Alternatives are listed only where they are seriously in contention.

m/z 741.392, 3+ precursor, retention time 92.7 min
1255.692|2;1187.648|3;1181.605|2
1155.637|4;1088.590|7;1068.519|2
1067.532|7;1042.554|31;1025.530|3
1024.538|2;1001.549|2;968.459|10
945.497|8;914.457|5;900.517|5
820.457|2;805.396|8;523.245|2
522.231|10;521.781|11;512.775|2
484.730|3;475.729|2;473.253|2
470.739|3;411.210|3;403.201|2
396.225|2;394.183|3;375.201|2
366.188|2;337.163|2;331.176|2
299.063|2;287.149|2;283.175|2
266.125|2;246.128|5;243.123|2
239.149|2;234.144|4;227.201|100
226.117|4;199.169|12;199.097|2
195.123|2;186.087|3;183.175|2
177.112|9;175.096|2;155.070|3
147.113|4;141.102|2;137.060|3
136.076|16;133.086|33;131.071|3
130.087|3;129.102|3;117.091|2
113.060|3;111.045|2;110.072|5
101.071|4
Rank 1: GQAHQPSVYVLPPSREELSK (90%)
Mods: none
Calculated mass: 2221.1491 Da
Matched intensity: 37%
Bond coverage: 9 of 19
Peak assignments:
- 101.071: immonium Q
- 110.072: immonium H
- 129.102: y1-H2O
- 130.087: y1-NH3
- 136.076: immonium Y
- 147.113: y1
- 186.087: b2
- 234.144: y2
- 337.163: internal QAH
- 366.188: a4
- 394.183: b4
- 403.201: b8++
- 473.253: y8++
- 475.729: b9-H2O++
- 484.730: b9++
- 512.775: y9-H2O++
- 521.781: y9++
- 805.396: b8
- 945.497: y8
- 968.459: b9
- 1024.538: y9-H2O
- 1025.530: y9-NH3
- 1042.554: y9
- 1067.532: b10
- 1155.637: y10

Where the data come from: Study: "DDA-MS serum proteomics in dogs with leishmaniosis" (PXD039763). This one is from Canis lupus familiaris. Sample conditions: material: serum; extract: SCX elution 100 mM NH4HCO3. Cleavage enzyme: trypsin. Instrument | Q Exactive.